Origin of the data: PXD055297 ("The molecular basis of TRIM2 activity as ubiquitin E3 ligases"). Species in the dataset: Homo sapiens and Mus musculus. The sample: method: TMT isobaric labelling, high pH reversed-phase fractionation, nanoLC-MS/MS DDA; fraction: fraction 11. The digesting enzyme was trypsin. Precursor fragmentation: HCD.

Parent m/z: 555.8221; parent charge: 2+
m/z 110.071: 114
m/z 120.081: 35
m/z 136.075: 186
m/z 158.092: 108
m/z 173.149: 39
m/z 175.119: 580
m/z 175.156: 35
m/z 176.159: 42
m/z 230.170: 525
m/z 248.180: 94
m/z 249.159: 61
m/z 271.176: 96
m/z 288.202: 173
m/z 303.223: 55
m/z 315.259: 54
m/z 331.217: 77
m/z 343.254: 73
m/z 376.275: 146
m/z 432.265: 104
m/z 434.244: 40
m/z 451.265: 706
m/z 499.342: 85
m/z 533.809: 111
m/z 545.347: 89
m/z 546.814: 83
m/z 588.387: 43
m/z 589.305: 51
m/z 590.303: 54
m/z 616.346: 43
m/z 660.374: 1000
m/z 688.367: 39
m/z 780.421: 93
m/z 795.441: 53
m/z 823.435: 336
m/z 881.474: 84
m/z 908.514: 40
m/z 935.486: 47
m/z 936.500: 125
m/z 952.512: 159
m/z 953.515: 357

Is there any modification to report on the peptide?
Yes, it is modified: a TMT 6/10/11-plex tag on the N-terminus.

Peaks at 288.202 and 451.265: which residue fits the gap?
With a residue mass of 163.063, tyrosine (Y) matches the gap of 163.063.

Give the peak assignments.
660.374 [b4], 451.265 [y3], 175.119 [y1], 230.170 [intact tag], 823.435 [b5], 136.075 [immonium Y], 288.202 [y2], 158.092 [y1-NH3], 432.265 [b2], 271.176 [y2-NH3], 780.421 [y6], 545.347 [b3], 546.814 [prec-H2O++], 331.217 [b1], 303.223 [a1], 795.441 [a5], 434.244 [y3-NH3]

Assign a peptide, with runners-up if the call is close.
(tmt)-TTLDYLR, probability 99%

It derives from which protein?
DCN1-like protein 4 (Dcun1d4, Q8CCA0, Mus musculus), residues 178 to 184.

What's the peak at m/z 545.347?
m/z 545.347 is due to b3, that is, the first 3 residues (TTL), charge 1+.